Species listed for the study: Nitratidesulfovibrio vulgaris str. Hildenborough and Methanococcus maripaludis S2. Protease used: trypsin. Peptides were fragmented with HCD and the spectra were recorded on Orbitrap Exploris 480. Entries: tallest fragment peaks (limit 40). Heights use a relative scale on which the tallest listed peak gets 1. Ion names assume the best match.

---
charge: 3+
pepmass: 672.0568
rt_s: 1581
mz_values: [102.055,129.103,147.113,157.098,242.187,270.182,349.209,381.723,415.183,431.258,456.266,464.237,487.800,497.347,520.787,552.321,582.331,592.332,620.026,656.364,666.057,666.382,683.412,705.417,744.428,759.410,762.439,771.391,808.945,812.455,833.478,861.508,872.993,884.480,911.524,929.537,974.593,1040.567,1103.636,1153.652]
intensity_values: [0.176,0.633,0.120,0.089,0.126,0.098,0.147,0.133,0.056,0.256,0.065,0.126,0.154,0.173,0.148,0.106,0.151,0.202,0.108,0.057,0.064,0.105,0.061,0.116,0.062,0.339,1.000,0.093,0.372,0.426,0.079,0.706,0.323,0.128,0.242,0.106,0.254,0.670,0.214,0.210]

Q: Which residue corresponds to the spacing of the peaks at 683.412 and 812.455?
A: They sit 129.043 apart, and that matches glutamate (E) (residue mass 129.043).

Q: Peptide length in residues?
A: It has 19 residues.

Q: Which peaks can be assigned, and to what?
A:
147.113 y1 +K
349.209 y3 +TT
464.237 y4 +D
592.332 y5 +K
705.417 y6 +I
762.439 y7 +G
381.723 y7++
861.508 y8 +V
431.258 y8++
974.593 y9 +I
487.800 y9++
1103.636 y10 +E
552.321 y10++
666.382 y12++ +EV
759.410 y14++ +GE
808.945 y15++ +V
872.993 y16++ +K
582.331 y16+++
929.537 y17++ +I
620.026 y17+++
157.098 b2 +GV
270.182 b3 +I
497.347 b5 +KV
683.412 b7 +GE
812.455 b8 +E
911.524 b9 +V
456.266 b9++
1040.567 b10 +E
520.787 b10++
1153.652 b11 +I
833.478 b16++
744.428 y7-H2O
129.103 a2
242.187 a3
666.057 precursor-H2O+++
415.183 int(VGEE)
102.055 imm E

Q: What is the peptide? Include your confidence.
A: GVIKVGEEVEIVGIKDTTK
Probability correct: 0.99